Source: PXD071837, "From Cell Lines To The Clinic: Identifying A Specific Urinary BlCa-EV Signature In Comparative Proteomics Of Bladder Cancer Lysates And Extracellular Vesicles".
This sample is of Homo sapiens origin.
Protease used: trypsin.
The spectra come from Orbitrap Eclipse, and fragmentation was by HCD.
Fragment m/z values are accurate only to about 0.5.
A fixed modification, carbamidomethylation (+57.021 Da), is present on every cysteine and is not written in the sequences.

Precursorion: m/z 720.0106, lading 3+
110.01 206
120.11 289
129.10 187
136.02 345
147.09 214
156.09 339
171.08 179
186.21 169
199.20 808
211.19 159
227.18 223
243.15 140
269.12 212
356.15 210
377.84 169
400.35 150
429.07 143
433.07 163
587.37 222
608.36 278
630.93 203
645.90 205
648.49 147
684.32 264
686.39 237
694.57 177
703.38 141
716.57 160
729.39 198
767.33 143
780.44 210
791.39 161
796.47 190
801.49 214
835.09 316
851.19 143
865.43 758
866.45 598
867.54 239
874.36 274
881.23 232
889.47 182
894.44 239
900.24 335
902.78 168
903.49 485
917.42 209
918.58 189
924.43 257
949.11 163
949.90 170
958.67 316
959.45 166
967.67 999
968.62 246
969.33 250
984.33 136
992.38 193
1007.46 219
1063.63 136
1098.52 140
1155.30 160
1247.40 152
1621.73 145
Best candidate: VAAIAETDESAESEGVIDSHK
Match probability: 99%
Modifications: none
Precursor error: +1.2 ppm
Explained intensity: 15%
Backbone bonds with an ion: 8 of 20
Precursor neutral mass: 2157.010 Da
Stretches of unproven order: V1-A2, A5-D8, S10-V16, I17-D18, S19-H20
Peaks accounted for:
110.01 206 <immonium H>
120.11 289 <none>
129.10 187 <y1-H2O>
136.02 345 <none>
147.09 214 <y1>
156.09 339 <none>
171.08 179 <b2>
186.21 169 <y3++>
199.20 808 <none>
211.19 159 <none>
227.18 223 <none>
243.15 140 <none>
269.12 212 <none>
356.15 210 <none>
377.84 169 <none>
400.35 150 <none>
429.07 143 <none>
433.07 163 <none>
587.37 222 <none>
608.36 278 <none>
630.93 203 <none>
645.90 205 <none>
648.49 147 <none>
684.32 264 <none>
686.39 237 <none>
694.57 177 <y13++>
703.38 141 <none>
716.57 160 <none>
729.39 198 <none>
767.33 143 <none>
780.44 210 <b16++>
791.39 161 <none>
796.47 190 <none>
801.49 214 <none>
835.09 316 <none>
851.19 143 <none>
865.43 758 <none>
866.45 598 <none>
867.54 239 <none>
874.36 274 <none>
881.23 232 <none>
889.47 182 <none>
894.44 239 <b18++>
900.24 335 <b9>
902.78 168 <y17++>
903.49 485 <none>
917.42 209 <none>
918.58 189 <none>
924.43 257 <none>
949.11 163 <none>
949.90 170 <none>
958.67 316 <y18++>
959.45 166 <none>
967.67 999 <none>
968.62 246 <none>
969.33 250 <none>
984.33 136 <none>
992.38 193 <none>
1007.46 219 <none>
1063.63 136 <none>
1098.52 140 <none>
1155.30 160 <none>
1247.40 152 <none>
1621.73 145 <none>